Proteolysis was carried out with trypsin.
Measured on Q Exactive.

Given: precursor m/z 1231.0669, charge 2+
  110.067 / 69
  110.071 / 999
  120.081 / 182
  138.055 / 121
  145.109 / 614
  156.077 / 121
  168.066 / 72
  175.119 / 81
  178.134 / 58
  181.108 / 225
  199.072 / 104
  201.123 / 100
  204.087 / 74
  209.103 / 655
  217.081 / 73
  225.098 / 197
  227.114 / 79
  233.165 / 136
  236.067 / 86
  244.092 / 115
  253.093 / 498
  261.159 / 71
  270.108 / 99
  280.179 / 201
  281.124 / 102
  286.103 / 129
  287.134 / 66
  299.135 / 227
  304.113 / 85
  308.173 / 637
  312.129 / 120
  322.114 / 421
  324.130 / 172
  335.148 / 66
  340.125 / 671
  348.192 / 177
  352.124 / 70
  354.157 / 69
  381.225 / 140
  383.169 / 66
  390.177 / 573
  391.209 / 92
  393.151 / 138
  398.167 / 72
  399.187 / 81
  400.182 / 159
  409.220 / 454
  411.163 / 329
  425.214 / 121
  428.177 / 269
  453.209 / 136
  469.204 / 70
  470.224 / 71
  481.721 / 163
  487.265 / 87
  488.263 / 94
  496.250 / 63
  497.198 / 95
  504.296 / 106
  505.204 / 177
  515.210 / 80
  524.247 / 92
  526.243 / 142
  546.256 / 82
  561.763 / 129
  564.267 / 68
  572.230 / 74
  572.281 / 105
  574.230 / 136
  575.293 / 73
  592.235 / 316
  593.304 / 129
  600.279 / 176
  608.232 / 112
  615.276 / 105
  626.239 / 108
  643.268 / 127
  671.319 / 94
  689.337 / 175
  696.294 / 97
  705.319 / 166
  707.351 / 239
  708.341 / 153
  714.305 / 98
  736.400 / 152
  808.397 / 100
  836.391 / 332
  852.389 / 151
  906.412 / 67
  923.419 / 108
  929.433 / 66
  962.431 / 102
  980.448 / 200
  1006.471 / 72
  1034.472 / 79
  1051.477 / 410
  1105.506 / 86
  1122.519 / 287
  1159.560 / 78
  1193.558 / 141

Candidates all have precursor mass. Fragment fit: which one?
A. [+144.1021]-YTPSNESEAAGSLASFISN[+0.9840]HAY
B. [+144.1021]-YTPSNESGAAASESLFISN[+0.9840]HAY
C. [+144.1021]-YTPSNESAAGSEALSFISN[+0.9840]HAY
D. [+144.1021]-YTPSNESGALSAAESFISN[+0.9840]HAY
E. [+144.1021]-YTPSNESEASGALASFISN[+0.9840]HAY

Final answer: B, [+144.1021]-YTPSNESGAAASESLFISN[+0.9840]HAY. Number of matched b and y ions: 11 for A, 15 for B, 12 for C, 13 for D and 11 for E.

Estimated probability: 99%
Annotated peaks:
110.071	H immonium
120.081	F immonium
145.109	cleaved tag
280.179	a1
281.124	internal-PSN-H2O
286.103	internal-SES-H2O
287.134	internal-SGAA
299.135	internal-PSN
304.113	internal-SES
308.173	b1
322.114	internal-SN[+0.9840]H-H2O
324.130	internal-N[+0.9840]HA
340.125	internal-SN[+0.9840]H
348.192	internal-SLF
381.225	a2
390.177	y3
391.209	b2-H2O
400.182	internal-TPSN
409.220	b2
411.163	internal-SN[+0.9840]HA
428.177	internal-PSNE
453.209	internal-ISN[+0.9840]H
488.263	b3-H2O
505.204	y4
515.210	internal-PSNES
572.230	internal-PSNESG
574.230	y5-H2O
575.293	b4-H2O
592.235	y5
593.304	b4
689.337	b5-H2O
705.319	y6
707.351	b5
808.397	a6
836.391	b6
852.389	y7
923.419	b7
962.431	b8-H2O
980.448	b8
1051.477	b9
1122.519	b10
1193.558	b11